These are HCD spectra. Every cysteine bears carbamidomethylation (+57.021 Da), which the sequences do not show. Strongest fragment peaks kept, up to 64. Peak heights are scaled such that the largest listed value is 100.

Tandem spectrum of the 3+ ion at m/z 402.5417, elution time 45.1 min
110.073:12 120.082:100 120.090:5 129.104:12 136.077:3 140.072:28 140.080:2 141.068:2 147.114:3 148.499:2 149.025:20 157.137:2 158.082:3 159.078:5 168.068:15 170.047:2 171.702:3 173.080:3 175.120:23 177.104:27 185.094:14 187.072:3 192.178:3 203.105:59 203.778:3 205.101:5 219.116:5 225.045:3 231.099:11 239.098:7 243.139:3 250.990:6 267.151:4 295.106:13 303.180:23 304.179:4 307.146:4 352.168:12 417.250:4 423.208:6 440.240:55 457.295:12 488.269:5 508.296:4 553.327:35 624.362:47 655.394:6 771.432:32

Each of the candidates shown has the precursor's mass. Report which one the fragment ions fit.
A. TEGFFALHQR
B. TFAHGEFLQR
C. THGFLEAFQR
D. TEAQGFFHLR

A. Matched b and y ions: 8 for A, 2 for B, 2 for C and 3 for D.

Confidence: 99%
Fragment ions: imm F at 120.082, a(2) at 203.105, y(3) at 440.240, y(5) at 624.362, y(4) at 553.327, y(6) at 771.432, internal GF-CO at 177.104, y(2) at 303.180, y(1) at 175.120, imm H at 110.073, internal GFF at 352.168, b(2) at 231.099, internal GFFA at 423.208, y(8)(2+) at 488.269, internal GF at 205.101, internal EG-CO at 159.078, internal FA at 219.116, internal EG at 187.072